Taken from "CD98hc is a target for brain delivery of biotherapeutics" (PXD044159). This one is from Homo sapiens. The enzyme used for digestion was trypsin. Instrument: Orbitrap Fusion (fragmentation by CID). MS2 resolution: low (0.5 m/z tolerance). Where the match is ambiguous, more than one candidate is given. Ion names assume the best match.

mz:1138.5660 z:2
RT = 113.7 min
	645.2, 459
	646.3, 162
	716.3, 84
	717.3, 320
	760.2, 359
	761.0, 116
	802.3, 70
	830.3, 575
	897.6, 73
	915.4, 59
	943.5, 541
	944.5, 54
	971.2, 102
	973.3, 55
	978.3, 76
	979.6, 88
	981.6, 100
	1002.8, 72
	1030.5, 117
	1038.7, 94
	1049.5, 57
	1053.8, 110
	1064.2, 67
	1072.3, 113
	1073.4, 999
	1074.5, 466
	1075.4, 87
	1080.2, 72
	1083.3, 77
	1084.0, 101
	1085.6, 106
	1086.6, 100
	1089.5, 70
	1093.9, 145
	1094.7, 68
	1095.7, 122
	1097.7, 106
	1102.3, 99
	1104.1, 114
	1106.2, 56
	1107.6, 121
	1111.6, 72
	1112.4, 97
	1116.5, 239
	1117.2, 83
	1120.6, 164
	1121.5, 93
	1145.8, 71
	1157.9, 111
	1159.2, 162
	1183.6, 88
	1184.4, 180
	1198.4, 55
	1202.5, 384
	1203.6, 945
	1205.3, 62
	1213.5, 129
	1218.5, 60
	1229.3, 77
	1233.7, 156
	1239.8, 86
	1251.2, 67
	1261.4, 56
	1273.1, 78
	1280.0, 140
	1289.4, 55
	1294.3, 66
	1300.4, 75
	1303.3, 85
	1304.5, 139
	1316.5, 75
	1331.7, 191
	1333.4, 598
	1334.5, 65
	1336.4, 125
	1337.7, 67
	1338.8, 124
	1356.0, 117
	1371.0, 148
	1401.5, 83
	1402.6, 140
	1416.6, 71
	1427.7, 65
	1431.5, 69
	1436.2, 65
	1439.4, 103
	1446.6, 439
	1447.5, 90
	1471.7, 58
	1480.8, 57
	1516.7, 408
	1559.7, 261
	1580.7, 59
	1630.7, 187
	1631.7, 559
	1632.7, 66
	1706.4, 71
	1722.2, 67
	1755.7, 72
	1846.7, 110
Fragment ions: 645.2 (y6) | 760.2 (y7) | 1073.4 (y10) | 1202.5 (y11) | 1333.4 (y12) | 1446.6 (y13) | 1559.7 (y14) | 1630.7 (y15) | 1846.7 (y17) | 973.3 (y18 2+) | 646.3 (b4) | 717.3 (b5) | 830.3 (b6) | 943.5 (b7) | 1203.6 (b9) | 1401.5 (b11) | 1516.7 (b12) | 1631.7 (b13) | 1316.5 (y12-NH3) | 802.3 (a6) | 944.5 (b7 13C) | 1334.5 (y12 13C) | 1447.5 (y13 13C) | 1632.7 (b13 13C)
Candidates:
1. [+229.1629]-TVSEALLMEPTDDGNTTPR | 0.99
Modified residues: a TMT 6/10/11-plex tag on the N-terminus | Theoretical neutral mass: 2275.1205 Da | Species: Homo sapiens | Stretches of unproven order: S3-E4, P10-T11, G14-R19